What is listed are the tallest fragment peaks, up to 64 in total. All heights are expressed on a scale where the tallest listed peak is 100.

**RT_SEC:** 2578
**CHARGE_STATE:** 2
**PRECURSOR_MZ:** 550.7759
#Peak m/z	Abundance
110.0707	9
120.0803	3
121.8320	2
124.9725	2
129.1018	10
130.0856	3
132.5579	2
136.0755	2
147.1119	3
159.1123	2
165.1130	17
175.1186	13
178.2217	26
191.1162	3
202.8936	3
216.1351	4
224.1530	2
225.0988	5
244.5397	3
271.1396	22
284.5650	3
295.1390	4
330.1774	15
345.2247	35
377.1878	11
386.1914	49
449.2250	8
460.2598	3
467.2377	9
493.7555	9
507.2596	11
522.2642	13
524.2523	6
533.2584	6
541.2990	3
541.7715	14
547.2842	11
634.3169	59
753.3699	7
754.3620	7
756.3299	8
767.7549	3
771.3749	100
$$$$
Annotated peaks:
- 110.07: H immonium
- 175.12: y1
- 225.10: int(HS)
- 330.18: b2
- 345.22: y3
- 377.19: y7-H2O²⁺
- 386.19: y7²⁺
- 449.23: b3-H2O
- 467.24: b3
- 507.26: y8²⁺
- 541.77: prec-H2O²⁺
- 547.28: y5
- 634.32: y6
- 753.37: y7-H2O
- 756.33: b6
- 771.37: y7
Interpretation: SK(+114.04)HSSDGLR
Estimated probability: 0.99
Mods: a diglycine remnant of ubiquitin on K2 | Chemical formula: C43H73N17O17 | Monoisotopic mass: 1099.5370 Da | Intensity explained: 69% | Bond coverage: 6 of 8 | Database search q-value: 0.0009 | Cleavage: one end was not made by the enzyme

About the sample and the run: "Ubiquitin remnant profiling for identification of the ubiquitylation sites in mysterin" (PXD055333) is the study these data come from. The sample was sourced from Homo sapiens. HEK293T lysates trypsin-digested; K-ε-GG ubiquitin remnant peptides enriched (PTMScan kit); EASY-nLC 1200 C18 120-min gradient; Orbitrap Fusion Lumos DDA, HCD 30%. Experimental condition: strain: HEK293T; material: cells; genotype: mysterin RZ finger mutant (H4509A) overexpression; extract: K-ε-GG ubiquitin remnant peptide enrichment. The proteins were cleaved with trypsin. Which instrument and fragmentation? Orbitrap Fusion Lumos and HCD.